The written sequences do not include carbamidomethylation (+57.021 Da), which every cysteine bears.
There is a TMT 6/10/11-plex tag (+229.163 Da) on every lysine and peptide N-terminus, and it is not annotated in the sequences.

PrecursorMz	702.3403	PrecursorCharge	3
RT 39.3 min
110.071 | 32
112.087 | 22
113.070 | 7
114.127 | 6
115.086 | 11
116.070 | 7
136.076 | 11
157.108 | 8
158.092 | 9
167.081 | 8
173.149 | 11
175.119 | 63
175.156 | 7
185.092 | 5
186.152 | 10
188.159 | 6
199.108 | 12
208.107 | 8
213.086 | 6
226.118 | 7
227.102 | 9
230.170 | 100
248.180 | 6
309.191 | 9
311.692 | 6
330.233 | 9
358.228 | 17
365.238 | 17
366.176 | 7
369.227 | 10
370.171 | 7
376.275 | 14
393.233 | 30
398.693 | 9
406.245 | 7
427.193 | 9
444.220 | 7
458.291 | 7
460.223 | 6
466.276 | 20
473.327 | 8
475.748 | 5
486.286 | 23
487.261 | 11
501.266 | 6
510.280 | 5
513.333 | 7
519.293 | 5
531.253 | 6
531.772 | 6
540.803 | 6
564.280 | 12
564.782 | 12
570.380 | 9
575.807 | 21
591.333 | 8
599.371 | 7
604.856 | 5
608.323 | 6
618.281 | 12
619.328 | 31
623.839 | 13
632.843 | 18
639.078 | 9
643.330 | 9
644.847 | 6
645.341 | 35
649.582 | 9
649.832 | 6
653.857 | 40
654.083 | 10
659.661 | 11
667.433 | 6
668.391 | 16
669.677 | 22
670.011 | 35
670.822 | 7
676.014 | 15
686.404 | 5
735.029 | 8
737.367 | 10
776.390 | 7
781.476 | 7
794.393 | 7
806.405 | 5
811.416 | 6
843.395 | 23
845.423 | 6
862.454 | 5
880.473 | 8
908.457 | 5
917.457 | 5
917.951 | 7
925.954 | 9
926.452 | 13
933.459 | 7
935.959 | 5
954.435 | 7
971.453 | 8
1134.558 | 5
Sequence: QQLS[+79.9663]PDRQPQSSGPDR (99%)
Modifications: phosphorylation on S4
Formula: C80[13C]4H139N27[15N]O33P
Monoisotopic mass: 2103.9902 Da
Precursor mass error: +4.2 ppm
Cleavages seen: 10 of 15
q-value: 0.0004
Protein match: Kinesin-like protein KIF13A (KIF13A, Q9H1H9)
Protein's organism: Homo sapiens
Stretches of unproven order: S4-D6, P9-Q10, G13-D15
Marked peaks: [(175.119, "y1"), (444.220, "y4"), (531.253, "y5"), (618.281, "y6"), (843.395, "y8"), (971.453, "y9"), (564.280, "y10^2+"), (358.228, "b1"), (486.286, "b2"), (599.371, "b3"), (1134.558, "b7"), (157.108, "y1-H2O"), (158.092, "y1-NH3"), (370.171, "y3-NH3"), (427.193, "y4-NH3"), (954.435, "y9-NH3"), (668.391, "b4-H3PO4"), (880.473, "b6-H3PO4"), (330.233, "a1"), (458.291, "a2"), (669.677, "parent-H3PO4^3+"), (510.280, "internal RQPQ"), (112.087, "imm R-NH3"), (230.170, "cleaved tag"), (564.782, "y10^2+ M+1"), (670.011, "parent-H3PO4^3+ M+1")]

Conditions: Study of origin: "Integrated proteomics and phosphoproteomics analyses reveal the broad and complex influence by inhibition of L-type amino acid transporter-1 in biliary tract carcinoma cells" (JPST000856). Sample: Homo sapiens. Conditions of this sample: strain: KKU-055; material: biliary tract cancer cells; extract: IMAC phosphopeptide enrichment. The digesting enzyme was trypsin. Measured on Q Exactive.